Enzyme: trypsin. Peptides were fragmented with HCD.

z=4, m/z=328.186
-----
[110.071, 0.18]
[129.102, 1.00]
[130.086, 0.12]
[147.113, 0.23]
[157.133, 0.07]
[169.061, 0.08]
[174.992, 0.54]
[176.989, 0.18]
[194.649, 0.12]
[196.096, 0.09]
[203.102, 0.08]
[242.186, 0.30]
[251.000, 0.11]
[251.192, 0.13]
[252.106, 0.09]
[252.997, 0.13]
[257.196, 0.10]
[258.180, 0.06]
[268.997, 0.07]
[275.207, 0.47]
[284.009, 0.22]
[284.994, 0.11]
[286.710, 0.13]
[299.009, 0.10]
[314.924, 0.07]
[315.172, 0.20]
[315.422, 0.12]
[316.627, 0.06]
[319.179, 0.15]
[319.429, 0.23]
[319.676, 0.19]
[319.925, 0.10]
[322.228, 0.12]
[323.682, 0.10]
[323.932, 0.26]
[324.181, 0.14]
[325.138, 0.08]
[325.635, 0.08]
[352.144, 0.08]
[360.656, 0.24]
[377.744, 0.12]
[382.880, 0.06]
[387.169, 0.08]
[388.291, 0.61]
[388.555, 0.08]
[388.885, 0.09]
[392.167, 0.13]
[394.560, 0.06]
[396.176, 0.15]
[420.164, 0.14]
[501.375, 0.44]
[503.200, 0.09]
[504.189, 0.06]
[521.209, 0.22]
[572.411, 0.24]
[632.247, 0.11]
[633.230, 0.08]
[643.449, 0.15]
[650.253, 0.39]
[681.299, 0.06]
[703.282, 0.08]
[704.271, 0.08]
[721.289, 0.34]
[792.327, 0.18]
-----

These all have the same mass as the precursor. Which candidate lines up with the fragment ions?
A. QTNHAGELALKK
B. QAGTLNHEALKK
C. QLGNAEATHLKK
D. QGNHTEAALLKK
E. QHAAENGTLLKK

D, namely QGNHTEAALLKK. b and y ions with a match: 7 for A, 5 for B, 5 for C, 11 for D and 7 for E.

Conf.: near certain
Interpreted peaks:
mz,ion
110.071,imm H
129.102,y_1-H2O
130.086,y_1-NH3
147.113,y_1
169.061,b_2-NH3
194.649,y_3^2
242.186,internal LK
251.192,y_4^2
257.196,y_2-H2O
258.180,y_2-NH3
275.207,y_2
286.710,y_5^2
322.228,y_6^2
323.682,parent-H2O^4
323.932,parent-NH3^4
324.181,parent-NH3^4 iso1
325.138,b_6-H2O^2
360.656,b_7-H2O^2
377.744,y_7-H2O^2
388.291,y_3
394.560,y_11^3
396.176,b_8-H2O^2
420.164,b_4-NH3
501.375,y_4
521.209,b_5-NH3
572.411,y_5
643.449,y_6
650.253,b_6-NH3
721.289,b_7-NH3
792.327,b_8-NH3